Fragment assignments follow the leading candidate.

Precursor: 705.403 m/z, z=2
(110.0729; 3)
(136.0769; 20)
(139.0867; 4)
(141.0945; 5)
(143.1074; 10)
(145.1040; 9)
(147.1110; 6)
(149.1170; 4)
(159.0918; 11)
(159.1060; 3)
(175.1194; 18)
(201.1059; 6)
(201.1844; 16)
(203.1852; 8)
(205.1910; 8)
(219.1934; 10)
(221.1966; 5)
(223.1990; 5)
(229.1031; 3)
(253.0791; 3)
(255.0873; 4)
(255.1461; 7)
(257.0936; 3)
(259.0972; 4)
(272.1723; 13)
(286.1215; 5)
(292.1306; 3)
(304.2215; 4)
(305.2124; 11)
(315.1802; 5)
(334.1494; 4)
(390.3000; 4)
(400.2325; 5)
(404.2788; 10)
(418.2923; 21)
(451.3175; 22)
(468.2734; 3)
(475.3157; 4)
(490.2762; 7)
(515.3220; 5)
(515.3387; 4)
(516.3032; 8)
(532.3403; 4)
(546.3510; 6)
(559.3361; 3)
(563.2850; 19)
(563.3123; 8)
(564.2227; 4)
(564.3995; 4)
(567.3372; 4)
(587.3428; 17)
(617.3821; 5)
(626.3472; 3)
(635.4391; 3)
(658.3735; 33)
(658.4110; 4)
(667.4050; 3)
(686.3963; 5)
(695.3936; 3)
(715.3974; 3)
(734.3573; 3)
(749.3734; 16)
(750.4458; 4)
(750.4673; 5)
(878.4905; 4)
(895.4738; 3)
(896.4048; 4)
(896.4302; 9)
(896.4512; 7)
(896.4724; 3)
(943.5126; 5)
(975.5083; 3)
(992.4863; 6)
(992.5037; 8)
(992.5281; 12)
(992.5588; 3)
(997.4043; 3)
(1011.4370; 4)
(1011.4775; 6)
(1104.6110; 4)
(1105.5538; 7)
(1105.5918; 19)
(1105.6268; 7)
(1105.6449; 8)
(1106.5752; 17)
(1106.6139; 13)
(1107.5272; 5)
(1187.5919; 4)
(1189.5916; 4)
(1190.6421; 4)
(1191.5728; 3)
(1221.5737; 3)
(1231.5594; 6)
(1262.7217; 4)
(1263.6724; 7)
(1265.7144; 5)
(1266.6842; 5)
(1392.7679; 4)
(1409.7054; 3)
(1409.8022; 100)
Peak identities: y1 = 175.1194, y4 = 515.3220, y6 = 715.3974, y7 = 878.4905, y8 = 992.5281, b1 = 418.2923, b2 = 532.3403, b3 = 695.3936, b5 = 895.4738, y5-H2O = 626.3472, y8-NH3 = 975.5083, b6-NH3 = 992.5037, b7-H2O = 1104.6110, b7-NH3 = 1105.5918, a1 = 390.3000, a3 = 667.4050, immonium Y = 136.0769, tag ion = 305.2124
Best candidate: [+304.2054]-LNYAENLLR (99%)
Modified residues: an iTRAQ 8-plex tag on the N-terminus; Formula: C56[13C]7H104N17[15N]O18; Calculated mass: 1408.7981 Da; Bond coverage: 5 of 8; Organism: Felis catus; Measured neutral mass: 1408.791 Da; Residues whose order the peaks leave open: A4-E5, N6-L8

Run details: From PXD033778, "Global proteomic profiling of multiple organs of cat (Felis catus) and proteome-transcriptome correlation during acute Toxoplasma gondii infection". The biological material was derived from Felis catus. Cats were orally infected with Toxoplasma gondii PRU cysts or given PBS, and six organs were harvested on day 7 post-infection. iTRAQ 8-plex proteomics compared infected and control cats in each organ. Conditions of this sample: time: 7 days post-infection. Proteolysis: trypsin. Run on TripleTOF 5600.